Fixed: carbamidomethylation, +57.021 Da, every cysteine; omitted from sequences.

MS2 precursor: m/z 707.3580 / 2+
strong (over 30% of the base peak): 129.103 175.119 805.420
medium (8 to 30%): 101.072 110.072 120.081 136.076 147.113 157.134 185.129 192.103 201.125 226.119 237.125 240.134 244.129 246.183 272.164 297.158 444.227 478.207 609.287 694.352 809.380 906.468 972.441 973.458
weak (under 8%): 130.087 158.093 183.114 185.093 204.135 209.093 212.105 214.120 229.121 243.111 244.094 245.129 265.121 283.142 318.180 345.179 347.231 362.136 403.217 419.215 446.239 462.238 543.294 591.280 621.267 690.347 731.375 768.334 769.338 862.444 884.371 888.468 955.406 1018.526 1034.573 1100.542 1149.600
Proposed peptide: YTDKTPGSFIER
Probability correct: 90%
Other possibilities: nothing close
Calculated mass: 1412.6936 Da; Intensity explained: 36%; Bond coverage: 5 of 11; Protein: Trehalose-phosphatase (NCU05041, Q7RX47); Precursor neutral mass: 1412.701 Da; Residues the ladder does not order: Y1-T2, P6-E11
Assignments: y(1) at 175.119; y(7) at 805.420; y(7)++ at 403.217; y(8) at 906.468; y(9) at 1034.573; y(10) at 1149.600; b(2) at 265.121; b(5) at 609.287; y(1)-NH3 at 158.093; y(6)-H2O at 690.347; y(8)-H2O at 888.468; b(3)-H2O at 362.136; b(5)-H2O at 591.280; a(2) at 237.125; int(TDK) at 345.179; immonium F at 120.081; immonium Y at 136.076

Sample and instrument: The analysed material came from Neurospora crassa. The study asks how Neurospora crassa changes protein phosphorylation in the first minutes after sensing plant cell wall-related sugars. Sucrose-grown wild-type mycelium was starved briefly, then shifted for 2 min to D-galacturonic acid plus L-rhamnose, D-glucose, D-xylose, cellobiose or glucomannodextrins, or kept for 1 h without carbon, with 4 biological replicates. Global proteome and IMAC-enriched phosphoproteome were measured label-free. The sample: strain: FGSC 2489; genotype: wild type; medium: Vogel's salts, pre-grown on 2% sucrose; treatment: D-galacturonic acid + L-rhamnose; dose: 1 mM each; time: 2 minute. The sample was digested using trypsin. Acquisition instrument: Q Exactive.